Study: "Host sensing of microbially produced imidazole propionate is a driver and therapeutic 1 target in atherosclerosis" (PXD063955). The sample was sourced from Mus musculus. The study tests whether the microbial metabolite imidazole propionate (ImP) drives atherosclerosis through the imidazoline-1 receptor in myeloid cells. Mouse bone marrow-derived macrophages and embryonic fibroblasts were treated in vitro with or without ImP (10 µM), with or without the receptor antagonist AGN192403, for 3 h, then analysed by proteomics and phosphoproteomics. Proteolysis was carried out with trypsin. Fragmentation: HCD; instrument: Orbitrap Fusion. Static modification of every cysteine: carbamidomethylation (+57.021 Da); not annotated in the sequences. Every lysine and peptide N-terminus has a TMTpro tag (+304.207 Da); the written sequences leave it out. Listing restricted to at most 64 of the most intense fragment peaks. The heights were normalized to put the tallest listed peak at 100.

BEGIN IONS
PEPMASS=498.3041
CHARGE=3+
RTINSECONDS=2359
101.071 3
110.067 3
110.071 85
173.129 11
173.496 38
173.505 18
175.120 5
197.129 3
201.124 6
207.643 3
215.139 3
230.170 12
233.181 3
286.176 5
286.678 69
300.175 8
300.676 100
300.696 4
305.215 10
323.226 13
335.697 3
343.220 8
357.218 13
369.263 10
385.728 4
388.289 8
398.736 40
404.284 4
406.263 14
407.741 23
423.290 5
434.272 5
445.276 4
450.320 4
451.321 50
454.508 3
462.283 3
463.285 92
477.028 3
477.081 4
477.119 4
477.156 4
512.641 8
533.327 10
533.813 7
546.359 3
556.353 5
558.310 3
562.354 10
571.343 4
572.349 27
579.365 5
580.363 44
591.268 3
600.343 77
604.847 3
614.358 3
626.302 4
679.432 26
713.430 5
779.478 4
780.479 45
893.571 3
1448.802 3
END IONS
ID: TGHITVEK
ID confidence: 0.99
Mods: only the fixed ones
Formula: C54[13C]14H115N13[15N]4O19
Mass error: -0.1 ppm
Matched intensity: 68%
Bonds covered: 7 of 7
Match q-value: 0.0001
Source protein: Plectin (Plec, Q9QXS1)
Protein positions: 3091-3098
Taxon: Mus musculus
Neutral mass: 1491.890 Da
Stretches of unproven order: none
Fragment ions:
* 110.071 = imm(H)
* 173.129 = int. TV-CO
* 197.129 = int. IT-H2O
* 201.124 = int. TV
* 215.139 = int. IT
* 300.676 = b3++
* 305.215 = cleaved tag
* 357.218 = b4++
* 398.736 = b5-H2O++
* 406.263 = b1
* 407.741 = b5++
* 445.276 = b2-H2O
* 451.321 = y1
* 463.285 = b2
* 562.354 = y2-H2O
* 572.349 = a3
* 580.363 = y2
* 600.343 = b3
* 679.432 = y3
* 713.430 = b4
* 780.479 = y4
* 893.571 = y5